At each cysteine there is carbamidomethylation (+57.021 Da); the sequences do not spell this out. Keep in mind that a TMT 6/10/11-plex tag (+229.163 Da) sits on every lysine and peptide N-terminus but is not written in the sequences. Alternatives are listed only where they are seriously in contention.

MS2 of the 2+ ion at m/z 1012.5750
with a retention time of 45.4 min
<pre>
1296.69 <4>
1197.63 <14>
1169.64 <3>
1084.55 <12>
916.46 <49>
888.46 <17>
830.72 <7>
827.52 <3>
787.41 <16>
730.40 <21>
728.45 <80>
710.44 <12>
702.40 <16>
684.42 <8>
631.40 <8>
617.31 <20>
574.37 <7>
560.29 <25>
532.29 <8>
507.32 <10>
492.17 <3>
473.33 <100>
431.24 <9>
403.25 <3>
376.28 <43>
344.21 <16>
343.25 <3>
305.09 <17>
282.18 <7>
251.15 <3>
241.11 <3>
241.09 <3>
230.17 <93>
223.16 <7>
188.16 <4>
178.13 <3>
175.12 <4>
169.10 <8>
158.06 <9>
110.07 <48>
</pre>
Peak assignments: y1+ 376.28 | y2+ 473.33 | y3+ 574.37 | y4+ 631.40 | y5+ 728.45 | y6+ 827.52 | b1+ 344.21 | b2+ 431.24 | b3+ 560.29 | b4+ 617.31 | b5+ 730.40 | b6+ 787.41 | b7+ 916.46 | b9+ 1084.55 | b10+ 1197.63 | b11+ 1296.69 | y5-H2O+ 710.44 | a2+ 403.25 | a3+ 532.29 | a5+ 702.40 | a7+ 888.46 | a10+ 1169.64 | internal PA 169.10 | internal PAL 282.18 | cleaved tag 230.17
Sequence: NSEGLGEPALVPGTPK (99%)
Modified residues: only the fixed ones; Explained intensity: 82%; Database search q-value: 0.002; Protein match: Titin (Ttn, A2ASS6); Residues: 23624-23639

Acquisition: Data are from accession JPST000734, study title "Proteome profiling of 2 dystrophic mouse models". Origin (species): Mus musculus. Cleavage enzyme: trypsin. MS/MS on Q Exactive, fragmentation by HCD.